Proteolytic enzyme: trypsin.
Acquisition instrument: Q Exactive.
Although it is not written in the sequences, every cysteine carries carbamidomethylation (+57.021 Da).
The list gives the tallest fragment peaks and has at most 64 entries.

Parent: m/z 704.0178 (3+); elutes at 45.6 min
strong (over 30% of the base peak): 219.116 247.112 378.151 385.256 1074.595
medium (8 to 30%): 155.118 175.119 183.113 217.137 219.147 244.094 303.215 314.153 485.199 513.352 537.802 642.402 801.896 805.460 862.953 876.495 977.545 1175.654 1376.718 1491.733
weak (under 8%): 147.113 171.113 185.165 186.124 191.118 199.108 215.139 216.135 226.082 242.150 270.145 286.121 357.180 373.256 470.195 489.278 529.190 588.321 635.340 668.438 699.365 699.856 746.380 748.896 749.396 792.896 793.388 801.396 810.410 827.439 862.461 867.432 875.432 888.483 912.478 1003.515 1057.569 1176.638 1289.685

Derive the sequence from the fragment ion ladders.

With a charge of 3+, the precursor at m/z 704.0178 amounts to 2109.032 Da as a neutral molecule.

From the C-terminus, the y series, with water plus one proton (19.018) as its origin:
y1 175.119: +156.101 = R
y3 385.256: +210.137 = perhaps L/I + P (order unknown)
y4 513.352: +128.096 = K
y5 642.402: +129.050 = E
y6 805.460: +163.058 = Y
y7 876.495: +71.035 = A
y8 977.545: +101.050 = T
y9 1074.595: +97.050 = P
y10 1175.654: +101.059 = T
y11 1289.685: +114.031 = N
y12 1376.718: +87.033 = S
y13 1491.733: +115.015 = D
Step from the final y ion to the whole peptide (MH+): 618.31 = a gap, left open

For the b series, read from the N-terminus and start from a proton (1.007):
b2 247.112: +246.105 = perhaps M(+15.99) + V (order unknown)
b3 378.151: +131.039 = M

From b 378.151, y 1491.733 and the neutral mass: 241.16 = perhaps K + L/I, or L/I + Q (order unknown)

What the steps support is (246.105 Da)M(241.16 Da)DSNTPTAYEK(210.137 Da)R; they leave the rest open.

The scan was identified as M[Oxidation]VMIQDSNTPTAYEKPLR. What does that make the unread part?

Gap 246.105 -> M[Oxidation]V (246.104)
Gap 241.16 -> IQ (241.143)
Gap 210.137 -> PL (210.137)
Calculated mass 2109.023 Da; observed 2109.032 Da.

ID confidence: secure, 98%
Peak assignments:
- y1 +R, 175.119
- y3 +PL, 385.256
- y4 +K, 513.352
- y5 +E, 642.402
- y6 +Y, 805.460
- y7 +A, 876.495
- y8 +T, 977.545
- y8 2+, 489.278
- y9 +P, 1074.595
- y9 2+, 537.802
- y10 +T, 1175.654
- y10 2+, 588.321
- y11 +N, 1289.685
- y12 +S, 1376.718
- y13 +D, 1491.733
- y13 2+, 746.380
- y14 2+ +Q, 810.410
- b2 +M[Oxidation]V, 247.112
- b3 +M, 378.151
- y9-NH3, 1057.569
- y14-H2O 2+, 801.396
- y14-NH3 2+, 801.896
- b2-CH4SO, 183.113
- b3-CH4SO, 314.153
- a2, 219.116
- internal TP-CO, 171.113
- internal TP, 199.108
- internal IQ, 242.150
- internal QD, 244.094
- internal PTA, 270.145
- internal IQD, 357.180